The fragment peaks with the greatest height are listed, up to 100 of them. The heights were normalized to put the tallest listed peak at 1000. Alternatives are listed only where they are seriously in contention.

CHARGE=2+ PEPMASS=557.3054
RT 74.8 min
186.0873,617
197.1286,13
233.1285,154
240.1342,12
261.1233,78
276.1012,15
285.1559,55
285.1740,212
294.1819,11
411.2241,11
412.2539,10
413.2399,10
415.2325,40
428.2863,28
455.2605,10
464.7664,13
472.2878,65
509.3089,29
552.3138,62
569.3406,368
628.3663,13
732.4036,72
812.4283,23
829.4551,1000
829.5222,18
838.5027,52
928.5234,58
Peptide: GQVPYPPVTR
Estimated confidence: near certain
Chemical formula: C51H80N14O14
Intensity explained: 93%
Protein match: Bacteriochlorophyllide d C-20 methyltransferase (bchU, Q8KGE0)
Protein positions: 131-140
Organism: Chlorobaculum tepidum
Residues whose order the peaks leave open: G1-Q2, P7-R10
What each peak is:
- b2+, 186.0873
- internal-VP, 197.1286
- internal-PY-CO, 233.1285
- internal-PY, 261.1233
- b3+, 285.1559
- y5++, 285.1740
- internal-PPV, 294.1819
- y7++, 415.2325
- y4-NH3+, 455.2605
- y8++, 464.7664
- y4+, 472.2878
- y5-NH3+, 552.3138
- y5+, 569.3406
- y6+, 732.4036
- y7-NH3+, 812.4283
- y7+, 829.4551
- y8+, 928.5234

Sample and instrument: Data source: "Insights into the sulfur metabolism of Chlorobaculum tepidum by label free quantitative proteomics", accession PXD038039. Material from Chlorobaculum tepidum TLS was analysed. Recorded for this sample: material: whole cell lysate; time: 40 hours post incubation. Digestion of the proteins employed trypsin. Fragmented using HCD.